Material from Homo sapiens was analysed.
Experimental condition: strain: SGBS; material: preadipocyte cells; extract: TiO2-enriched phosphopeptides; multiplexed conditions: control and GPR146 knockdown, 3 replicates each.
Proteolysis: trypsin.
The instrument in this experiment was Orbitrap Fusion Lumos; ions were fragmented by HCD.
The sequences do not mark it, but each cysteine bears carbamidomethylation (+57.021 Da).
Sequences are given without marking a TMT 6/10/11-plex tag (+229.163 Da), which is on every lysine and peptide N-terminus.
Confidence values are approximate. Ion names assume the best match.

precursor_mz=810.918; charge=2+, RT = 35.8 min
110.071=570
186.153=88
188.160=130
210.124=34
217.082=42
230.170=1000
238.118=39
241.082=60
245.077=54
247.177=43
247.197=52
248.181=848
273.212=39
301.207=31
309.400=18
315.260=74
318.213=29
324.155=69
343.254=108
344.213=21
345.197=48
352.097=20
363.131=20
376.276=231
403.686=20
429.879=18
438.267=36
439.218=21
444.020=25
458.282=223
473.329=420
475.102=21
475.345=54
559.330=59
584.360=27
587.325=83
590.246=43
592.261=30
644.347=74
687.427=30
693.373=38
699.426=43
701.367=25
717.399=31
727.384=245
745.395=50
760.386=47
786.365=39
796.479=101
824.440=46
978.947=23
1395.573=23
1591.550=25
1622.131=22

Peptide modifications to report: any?
Affirmative: phosphorylation on T5.

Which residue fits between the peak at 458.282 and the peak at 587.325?
It works out to 129.043, which fits glutamate (E) (residue mass 129.043).

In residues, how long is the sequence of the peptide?
Length: 10 residues.

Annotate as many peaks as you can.
ion	m/z
y1 +K	376.276
y2 +P	473.329
y4 +PE	699.426
y5 +P	796.479
b1 +L	343.254
b2 +D	458.282
b3 +E	587.325
b4 +G	644.347
y3-H2O	584.360
b5-H3PO4	727.384
b6-H3PO4	824.440
a1	315.260
a3	559.330
PPE internal	324.155
intact tag	230.170

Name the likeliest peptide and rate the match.
LDEGT[+79.9663]PPEPK (prob. 99%)

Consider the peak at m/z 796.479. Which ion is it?
Peak at m/z 796.479, assigned y5: the last 5 residues (PPEPK), charge 1+.

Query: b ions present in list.
b1, b2, b3 and b4.

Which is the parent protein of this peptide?
Talin-2 (TLN2, Q9Y4G6), residues 1839 to 1848.

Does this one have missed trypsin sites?
None.